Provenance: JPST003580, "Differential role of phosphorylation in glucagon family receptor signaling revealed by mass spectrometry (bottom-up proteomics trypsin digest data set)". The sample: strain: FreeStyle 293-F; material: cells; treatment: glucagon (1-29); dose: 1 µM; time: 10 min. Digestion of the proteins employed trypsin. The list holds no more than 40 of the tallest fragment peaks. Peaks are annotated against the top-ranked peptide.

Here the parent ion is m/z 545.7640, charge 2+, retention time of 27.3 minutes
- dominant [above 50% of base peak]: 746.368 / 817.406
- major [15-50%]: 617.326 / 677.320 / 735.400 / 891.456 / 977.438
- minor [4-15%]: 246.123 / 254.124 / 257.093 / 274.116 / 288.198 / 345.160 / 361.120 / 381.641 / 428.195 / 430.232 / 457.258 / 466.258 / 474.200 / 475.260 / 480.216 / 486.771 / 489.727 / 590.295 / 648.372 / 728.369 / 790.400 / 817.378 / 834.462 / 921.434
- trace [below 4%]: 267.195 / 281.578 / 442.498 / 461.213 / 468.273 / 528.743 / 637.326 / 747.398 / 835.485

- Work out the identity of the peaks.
  y5 = 617.326; y6 = 746.368; y7 = 817.406; y8 = 977.438; b3 = 345.160; b4 = 474.200; y8-H2O²⁺ = 480.216; int(C[+57.0215]AE) = 361.120

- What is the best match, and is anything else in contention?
  LC[+57.0215]AEAEELR - 0.99